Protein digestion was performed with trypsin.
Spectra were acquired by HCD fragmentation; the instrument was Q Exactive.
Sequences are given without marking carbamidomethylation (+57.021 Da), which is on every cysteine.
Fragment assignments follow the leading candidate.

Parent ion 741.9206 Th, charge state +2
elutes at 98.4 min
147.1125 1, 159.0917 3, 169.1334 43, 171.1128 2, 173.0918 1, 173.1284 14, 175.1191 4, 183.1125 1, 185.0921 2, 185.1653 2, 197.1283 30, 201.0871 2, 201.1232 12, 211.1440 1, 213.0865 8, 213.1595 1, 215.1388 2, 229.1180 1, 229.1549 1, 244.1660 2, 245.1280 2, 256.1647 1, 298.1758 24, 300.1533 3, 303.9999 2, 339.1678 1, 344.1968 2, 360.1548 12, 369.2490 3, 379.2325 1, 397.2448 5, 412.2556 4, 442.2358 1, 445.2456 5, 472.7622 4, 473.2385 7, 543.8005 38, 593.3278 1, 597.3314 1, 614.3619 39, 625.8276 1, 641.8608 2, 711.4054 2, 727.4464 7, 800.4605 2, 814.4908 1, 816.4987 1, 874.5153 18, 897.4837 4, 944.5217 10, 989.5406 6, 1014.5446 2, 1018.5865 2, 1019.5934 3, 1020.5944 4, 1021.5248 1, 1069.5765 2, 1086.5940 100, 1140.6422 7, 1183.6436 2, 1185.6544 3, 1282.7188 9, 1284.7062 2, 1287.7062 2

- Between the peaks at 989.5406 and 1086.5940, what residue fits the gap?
  The separation is 97.0534, consistent with proline (P) at residue mass 97.0528.

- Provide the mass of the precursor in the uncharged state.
  By the relation M = (m/z − 1.00728) × 2, M is 1481.827 Da.

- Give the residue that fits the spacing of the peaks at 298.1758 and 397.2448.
  Between the peaks lies a gap of 99.0690, matching valine (V), for which the residue mass is 99.0684.

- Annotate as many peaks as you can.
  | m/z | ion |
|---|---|
| 169.1334 | internal PV-CO |
| 173.1284 | a2 |
| 175.1191 | y1 |
| 183.1125 | b2-H2O |
| 185.0921 | internal PD-CO |
| 197.1283 | internal PV |
| 201.1232 | b2 |
| 211.1440 | internal LP |
| 213.0865 | internal PD |
| 298.1758 | b3 |
| 360.1548 | internal PDF |
| 369.2490 | a4 |
| 379.2325 | b4-H2O |
| 397.2448 | b4 |
| 473.2385 | internal PDFL |
| 543.8005 | y9++ |
| 597.3314 | y5-NH3 |
| 614.3619 | y5 |
| 641.8608 | y11++ |
| 727.4464 | y6 |
| 874.5153 | y7 |
| 989.5406 | y8 |
| 1069.5765 | y9-NH3 |
| 1086.5940 | y9 |
| 1185.6544 | y10 |
| 1282.7188 | y11 |

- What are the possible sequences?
  SLPVPDFLPTQLR
ID confidence: secure

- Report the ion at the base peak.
  It is y9 at m/z 1086.5940: the last 9 residues (PDFLPTQLR), charge 1+.

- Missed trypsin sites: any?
  Missed sites: 0.

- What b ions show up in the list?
  b2, b3 and b4.

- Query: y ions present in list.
  y1, y5, y6, y7, y8, y9, y10 and y11.